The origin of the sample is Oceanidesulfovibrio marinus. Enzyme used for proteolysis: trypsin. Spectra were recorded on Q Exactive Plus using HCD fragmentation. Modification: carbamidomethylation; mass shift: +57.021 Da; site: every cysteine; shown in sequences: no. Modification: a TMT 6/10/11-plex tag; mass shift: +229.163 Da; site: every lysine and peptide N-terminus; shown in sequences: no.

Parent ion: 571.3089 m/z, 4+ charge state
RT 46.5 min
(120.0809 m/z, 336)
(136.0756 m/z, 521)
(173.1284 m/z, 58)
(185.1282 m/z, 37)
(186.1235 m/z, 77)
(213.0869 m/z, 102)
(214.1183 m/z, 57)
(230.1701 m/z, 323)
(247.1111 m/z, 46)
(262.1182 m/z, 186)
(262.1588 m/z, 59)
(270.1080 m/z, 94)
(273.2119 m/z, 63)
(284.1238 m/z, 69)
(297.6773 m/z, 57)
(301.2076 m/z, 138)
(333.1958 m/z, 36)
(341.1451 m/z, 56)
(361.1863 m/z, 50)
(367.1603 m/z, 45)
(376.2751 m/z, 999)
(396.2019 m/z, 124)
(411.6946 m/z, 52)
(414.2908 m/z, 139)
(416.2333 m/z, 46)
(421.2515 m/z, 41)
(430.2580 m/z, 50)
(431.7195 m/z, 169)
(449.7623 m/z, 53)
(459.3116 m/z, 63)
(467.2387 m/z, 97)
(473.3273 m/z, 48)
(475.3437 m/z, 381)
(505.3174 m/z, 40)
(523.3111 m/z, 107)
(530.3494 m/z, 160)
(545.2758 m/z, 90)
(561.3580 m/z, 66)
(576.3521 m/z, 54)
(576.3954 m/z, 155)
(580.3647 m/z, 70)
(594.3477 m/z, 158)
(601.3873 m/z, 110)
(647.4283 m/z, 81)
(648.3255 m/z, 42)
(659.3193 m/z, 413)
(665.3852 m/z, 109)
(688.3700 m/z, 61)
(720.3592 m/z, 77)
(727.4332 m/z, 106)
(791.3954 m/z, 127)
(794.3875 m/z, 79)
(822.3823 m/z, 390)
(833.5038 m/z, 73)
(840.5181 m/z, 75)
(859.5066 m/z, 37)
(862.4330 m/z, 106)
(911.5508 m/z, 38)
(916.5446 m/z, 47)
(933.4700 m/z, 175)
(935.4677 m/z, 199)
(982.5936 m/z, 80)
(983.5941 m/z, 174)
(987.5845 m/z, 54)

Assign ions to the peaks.
376.2751 y1 | 475.3437 y2 | 576.3954 y3 | 647.4283 y4 | 859.5066 y6 | 430.2580 y6²⁺ | 416.2333 b2 | 545.2758 b3 | 659.3193 b4 | 822.3823 b5 | 935.4677 b6 | 421.2515 y6-H2O²⁺ | 449.7623 y7-H2O²⁺ | 794.3875 a5 | 186.1235 int(NV-CO) | 213.0869 int(PD) | 214.1183 int(NV) | 262.1182 int(FN) | 270.1080 int(GPD) | 284.1238 int(PDA) | 341.1451 int(AGPD) | 361.1863 int(FNV) | 120.0809 immonium F | 136.0756 immonium Y | 230.1701 tag ion

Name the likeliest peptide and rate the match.
  DAENYLFNVAGPDATVK (prob. 0.99)

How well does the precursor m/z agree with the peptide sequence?
From the calculated m/z, 571.3072, an error of +3.0 ppm follows.